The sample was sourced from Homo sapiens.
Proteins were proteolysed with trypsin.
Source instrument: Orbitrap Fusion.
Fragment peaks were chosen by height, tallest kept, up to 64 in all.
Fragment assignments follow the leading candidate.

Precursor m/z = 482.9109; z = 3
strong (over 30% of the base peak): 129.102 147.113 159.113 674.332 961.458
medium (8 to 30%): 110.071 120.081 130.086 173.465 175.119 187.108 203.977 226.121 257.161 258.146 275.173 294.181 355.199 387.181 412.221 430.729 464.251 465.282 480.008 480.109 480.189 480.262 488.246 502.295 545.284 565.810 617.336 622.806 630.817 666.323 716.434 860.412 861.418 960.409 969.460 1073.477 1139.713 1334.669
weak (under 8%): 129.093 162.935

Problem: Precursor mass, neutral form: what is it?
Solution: The calculation (m/z − 1.00728) × 3 returns 1445.711 Da.

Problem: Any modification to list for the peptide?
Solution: Modifications to report: none.

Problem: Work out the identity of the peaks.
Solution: y1 +K at 147.113, y2 +Q at 275.173, y4 +NI at 502.295, y5 +D at 617.336, y7 +DQ at 860.412, y8 +T at 961.458, y9^2+ +K at 545.284, y11^2+ +GN at 630.817, y12^2+ +S at 674.332, b2 +VS at 187.108, y1-H2O at 129.102, y1-NH3 at 130.086, y2-H2O at 257.161, y2-NH3 at 258.146, b3-H2O at 226.121, a2 at 159.113

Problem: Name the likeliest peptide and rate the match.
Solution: VSGNKTDQDNIQK
Match probability: 99%
Runners-up: n/a

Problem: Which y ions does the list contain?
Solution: y1, y2, y4, y5, y7, y8, y9, y11 and y12.

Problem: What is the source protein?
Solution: Rho GTPase-activating protein 5 (ARHGAP5, Q13017), residues 1298 to 1310.